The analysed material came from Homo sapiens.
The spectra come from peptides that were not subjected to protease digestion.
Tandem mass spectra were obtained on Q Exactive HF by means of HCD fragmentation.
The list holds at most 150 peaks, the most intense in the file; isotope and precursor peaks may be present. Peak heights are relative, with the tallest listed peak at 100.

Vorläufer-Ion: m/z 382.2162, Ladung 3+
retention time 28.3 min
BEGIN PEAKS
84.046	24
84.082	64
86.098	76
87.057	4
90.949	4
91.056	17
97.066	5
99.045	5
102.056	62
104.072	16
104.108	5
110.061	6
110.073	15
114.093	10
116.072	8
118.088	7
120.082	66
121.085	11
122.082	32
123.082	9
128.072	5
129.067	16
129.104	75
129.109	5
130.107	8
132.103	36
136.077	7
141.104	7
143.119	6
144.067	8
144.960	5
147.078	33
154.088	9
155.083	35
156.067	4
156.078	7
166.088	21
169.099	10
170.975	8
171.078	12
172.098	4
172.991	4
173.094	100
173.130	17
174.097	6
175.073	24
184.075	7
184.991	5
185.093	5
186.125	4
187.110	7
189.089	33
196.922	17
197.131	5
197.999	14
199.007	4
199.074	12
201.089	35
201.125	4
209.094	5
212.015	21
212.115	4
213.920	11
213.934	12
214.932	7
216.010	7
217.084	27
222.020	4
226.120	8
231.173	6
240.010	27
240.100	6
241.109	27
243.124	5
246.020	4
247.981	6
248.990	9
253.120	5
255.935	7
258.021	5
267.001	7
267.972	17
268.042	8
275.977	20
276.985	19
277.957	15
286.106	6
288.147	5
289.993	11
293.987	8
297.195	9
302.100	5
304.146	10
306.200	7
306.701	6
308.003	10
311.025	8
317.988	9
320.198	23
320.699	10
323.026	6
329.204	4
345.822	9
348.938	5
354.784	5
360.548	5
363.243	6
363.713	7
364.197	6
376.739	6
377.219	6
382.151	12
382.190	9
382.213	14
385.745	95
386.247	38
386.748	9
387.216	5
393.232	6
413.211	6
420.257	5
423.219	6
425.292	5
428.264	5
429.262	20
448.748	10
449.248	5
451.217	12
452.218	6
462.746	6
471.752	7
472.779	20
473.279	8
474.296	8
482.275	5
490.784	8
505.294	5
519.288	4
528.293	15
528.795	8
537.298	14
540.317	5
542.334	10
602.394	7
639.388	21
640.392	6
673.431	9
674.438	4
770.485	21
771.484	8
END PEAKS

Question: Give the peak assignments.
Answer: y(1) +L = 132.103 | y(2) +V = 231.173 | y(4) +KD = 474.296 | y(5) +K = 602.394 | y(6) +A = 673.431 | y(7) +P = 770.485 | y(7)(2+) = 385.745 | y(8)(2+) +S = 429.262 | y(9)(2+) +S = 472.779 | y(10)(2+) +E = 537.298 | b(2) +AE = 201.089 | y(1)-H2O = 114.093 | y(7)-H2O(2+) = 376.739 | y(8)-H2O(2+) = 420.257 | y(10)-H2O(2+) = 528.293 | a(2) = 173.094 | precursor(3+) = 382.213 | internal PAK = 297.195 | internal PAKK = 425.292 | internal PAKKD = 540.317 | internal PAKKDV = 639.388 | E-H2O immonium = 84.046 | K-NH3 immonium = 84.082 | L/I immonium = 86.098 | E immonium = 102.056 | a(2) 13C = 174.097 | y(7)(2+) 13C = 386.247 | y(7)(2+) 13C2 = 386.748 | y(9)(2+) 13C = 473.279 | y(10)-H2O(2+) 13C = 528.795 | internal PAKKDV 13C = 640.392 | y(6) 13C = 674.438 | y(7) 13C = 771.484

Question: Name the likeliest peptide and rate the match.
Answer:
1) AESSPAKKDVL - 99%